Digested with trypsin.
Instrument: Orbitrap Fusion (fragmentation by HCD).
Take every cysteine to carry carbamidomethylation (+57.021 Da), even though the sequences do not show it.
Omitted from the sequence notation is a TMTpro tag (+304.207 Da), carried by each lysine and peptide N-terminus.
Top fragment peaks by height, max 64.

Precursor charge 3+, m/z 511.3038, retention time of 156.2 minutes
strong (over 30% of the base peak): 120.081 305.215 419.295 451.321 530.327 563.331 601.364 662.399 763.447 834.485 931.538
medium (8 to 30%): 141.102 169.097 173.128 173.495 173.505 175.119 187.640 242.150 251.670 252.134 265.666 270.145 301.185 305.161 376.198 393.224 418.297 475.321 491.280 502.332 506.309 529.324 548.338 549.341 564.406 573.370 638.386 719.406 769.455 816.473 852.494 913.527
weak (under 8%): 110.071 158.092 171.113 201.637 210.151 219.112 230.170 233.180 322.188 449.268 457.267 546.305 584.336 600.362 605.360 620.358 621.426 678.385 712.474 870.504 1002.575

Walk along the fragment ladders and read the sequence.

The precursor appears at m/z 511.3038 with charge 3+; its neutral mass is 1530.890 Da.

y series, read from the C-terminus, starting from water plus a proton (19.018):
y1 175.119: +156.101 = R
y2 322.188: +147.069 = F
y3 393.224: +71.036 = A
y4 506.309: +113.085 = L/I
y5 563.331: +57.022 = G
y6 662.399: +99.068 = V
y7 763.447: +101.048 = T
y8 834.485: +71.038 = A
y9 931.538: +97.053 = P
y10 1002.575: +71.037 = A
Final y -> MH+: 529.32 = maybe P + Q, after taking off the terminal +304.21; order not shown

From a start of one proton (1.007), the b ions read from the N-terminal end:
b2 530.327: +529.320 = maybe P + Q, after taking off the terminal +304.21; order not shown
b3 601.364: +71.037 = A
b5 769.455: +168.091 = maybe A + P; order not shown
b6 870.504: +101.049 = T

Result: (529.320 Da)APATVGLAFR, incomplete where a mass is shown. Any L could be I.

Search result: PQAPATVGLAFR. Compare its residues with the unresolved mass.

529.320: [+304.2071]-PQ, 529.318 by calculation
The peptide's calculated mass is 1530.884 Da.

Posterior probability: 0.99
Marked peaks: 563.331: y5, 601.364: b3, 530.327: b2, 763.447: y7, 931.538: y9, 834.485: y8, 662.399: y6, 120.081: immonium F, 305.215: cleaved tag, 252.134: internal PAT-H2O, 573.370: a3, 169.097: internal AP, 175.119: y1, 502.332: a2, 141.102: internal AP-CO, 270.145: internal PAT, 913.527: y9-H2O, 506.309: y4, 393.224: y3, 305.161: y2-NH3, 816.473: y8-H2O, 852.494: b6-H2O, 769.455: b5, 242.150: internal GLA, 376.198: y3-NH3, 322.188: y2, 1002.575: y10, 158.092: y1-NH3, 584.336: b3-NH3, 457.267: y9-H2O++, 870.504: b6, 171.113: internal GL, 546.305: y5-NH3, 219.112: internal AF